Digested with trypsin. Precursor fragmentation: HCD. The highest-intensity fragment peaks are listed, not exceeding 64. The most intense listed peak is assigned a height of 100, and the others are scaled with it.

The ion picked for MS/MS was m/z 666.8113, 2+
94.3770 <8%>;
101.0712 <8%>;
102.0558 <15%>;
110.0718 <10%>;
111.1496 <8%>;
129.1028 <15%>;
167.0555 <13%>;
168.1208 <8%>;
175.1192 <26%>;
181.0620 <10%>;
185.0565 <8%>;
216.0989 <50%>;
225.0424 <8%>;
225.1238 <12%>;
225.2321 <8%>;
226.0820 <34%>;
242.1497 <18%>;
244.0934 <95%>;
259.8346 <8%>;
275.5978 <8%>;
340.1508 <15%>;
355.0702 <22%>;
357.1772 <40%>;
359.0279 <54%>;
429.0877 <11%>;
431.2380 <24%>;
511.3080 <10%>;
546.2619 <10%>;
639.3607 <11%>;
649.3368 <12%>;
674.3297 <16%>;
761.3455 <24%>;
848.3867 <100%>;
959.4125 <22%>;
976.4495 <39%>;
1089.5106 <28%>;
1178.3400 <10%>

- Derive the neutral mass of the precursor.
  A neutral mass of 1331.608 Da follows from (m/z − 1.00728) × 2.

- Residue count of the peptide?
  The peptide has 11 residues.

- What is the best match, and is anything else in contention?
  NELQSSQDQQR
Match confidence: 0.99
Alternative assignments: nothing close

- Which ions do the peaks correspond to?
  imm. Q = 101.07, imm. E = 102.06, y(1) = 175.12, a(2) = 216.10, b(2)-H2O = 226.08, int LQ = 242.15, b(2) = 244.09, b(3)-NH3 = 340.15, b(3) = 357.18, y(3) = 431.24, y(4) = 546.26, y(5) = 674.33, y(6) = 761.35, y(7) = 848.39, y(8)-NH3 = 959.41, y(8) = 976.45, y(9) = 1089.51

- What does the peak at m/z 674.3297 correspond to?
  Peak at m/z 674.3297, assigned y(5): the last 5 residues (QDQQR), charge 1+.

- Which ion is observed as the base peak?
  Peak m/z 848.3867 -> y(7): the last 7 residues (SSQDQQR), charge 1+.

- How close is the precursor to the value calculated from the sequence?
  Calculation gives m/z 666.8106, hence an error of +1.1 ppm.